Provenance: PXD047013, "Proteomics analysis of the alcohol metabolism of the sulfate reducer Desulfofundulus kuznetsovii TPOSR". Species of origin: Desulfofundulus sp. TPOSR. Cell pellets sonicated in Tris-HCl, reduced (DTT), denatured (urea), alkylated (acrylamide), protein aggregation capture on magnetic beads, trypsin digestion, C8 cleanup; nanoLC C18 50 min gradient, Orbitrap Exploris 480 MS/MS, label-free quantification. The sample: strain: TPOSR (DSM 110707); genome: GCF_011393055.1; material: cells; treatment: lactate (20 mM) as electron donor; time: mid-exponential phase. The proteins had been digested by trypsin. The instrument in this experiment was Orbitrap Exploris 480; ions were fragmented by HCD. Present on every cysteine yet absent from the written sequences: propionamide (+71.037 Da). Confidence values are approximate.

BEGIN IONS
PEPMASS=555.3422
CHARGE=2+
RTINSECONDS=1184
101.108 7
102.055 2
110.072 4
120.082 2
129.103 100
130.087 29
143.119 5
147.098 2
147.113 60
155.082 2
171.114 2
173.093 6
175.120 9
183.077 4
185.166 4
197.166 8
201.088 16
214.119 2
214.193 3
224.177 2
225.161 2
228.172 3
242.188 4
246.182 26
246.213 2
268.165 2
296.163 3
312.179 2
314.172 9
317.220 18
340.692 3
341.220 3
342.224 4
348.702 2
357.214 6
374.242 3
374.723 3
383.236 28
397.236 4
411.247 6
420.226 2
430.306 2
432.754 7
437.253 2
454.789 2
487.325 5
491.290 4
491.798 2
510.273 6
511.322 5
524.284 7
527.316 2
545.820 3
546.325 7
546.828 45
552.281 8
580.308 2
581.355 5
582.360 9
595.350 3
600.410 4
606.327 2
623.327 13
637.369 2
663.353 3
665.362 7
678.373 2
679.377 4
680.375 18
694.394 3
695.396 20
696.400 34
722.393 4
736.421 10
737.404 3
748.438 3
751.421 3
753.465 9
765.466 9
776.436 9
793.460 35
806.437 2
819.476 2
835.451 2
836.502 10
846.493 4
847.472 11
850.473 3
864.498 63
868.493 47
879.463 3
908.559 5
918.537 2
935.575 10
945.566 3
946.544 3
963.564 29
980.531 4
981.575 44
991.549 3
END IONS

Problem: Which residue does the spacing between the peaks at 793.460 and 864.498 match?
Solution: It works out to 71.038, which fits alanine (A) (residue mass 71.037).

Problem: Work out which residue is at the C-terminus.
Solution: Lysine, i.e. K.

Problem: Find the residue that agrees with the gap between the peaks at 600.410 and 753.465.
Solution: The residue matching the gap of 153.055 is histidine (H) with oxidation, residue mass 153.054.

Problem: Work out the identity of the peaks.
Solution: 147.11 y_1 +K, 246.18 y_2 +V, 317.22 y_3 +A, 430.31 y_4 +I, 487.33 y_5 +G, 600.41 y_6 +I, 753.47 y_7 +H(ox), 868.49 y_8 +D, 981.58 y_9 +I, 491.29 y_9 2+, 242.19 b_2 +KI, 357.21 b_3 +D, 510.27 b_4 +H(ox), 312.18 b_5 2+ +I, 680.38 b_6 +G, 340.69 b_6 2+, 793.46 b_7 +I, 397.24 b_7 2+, 864.50 b_8 +A, 432.75 b_8 2+, 963.56 b_9 +V, 129.10 y_1-H2O, 130.09 y_1-NH3, 228.17 y_2-H2O, 850.47 y_8-H2O, 224.18 b_2-H2O, 225.16 b_2-NH3, 606.33 b_5-NH3, 663.35 b_6-NH3, 776.44 b_7-NH3, 846.49 b_8-H2O, 847.47 b_8-NH3, 945.57 b_9-H2O, 946.54 b_9-NH3, 101.11 a_1, 214.19 a_2, 765.47 a_7, 836.50 a_8, 935.58 a_9, 546.83 precursor-NH3 2+, 143.12 int(IG-CO), 171.11 int(IG), 341.22 int(GIAV), 437.25 int(H(ox)IGI), 110.07 Imm-H

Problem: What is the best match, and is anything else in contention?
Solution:
  KIDH(ox)IGIAVK (prob. 0.90)

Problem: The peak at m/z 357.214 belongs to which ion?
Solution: m/z 357.214 is b_3: the first 3 residues (KID), charge 1+.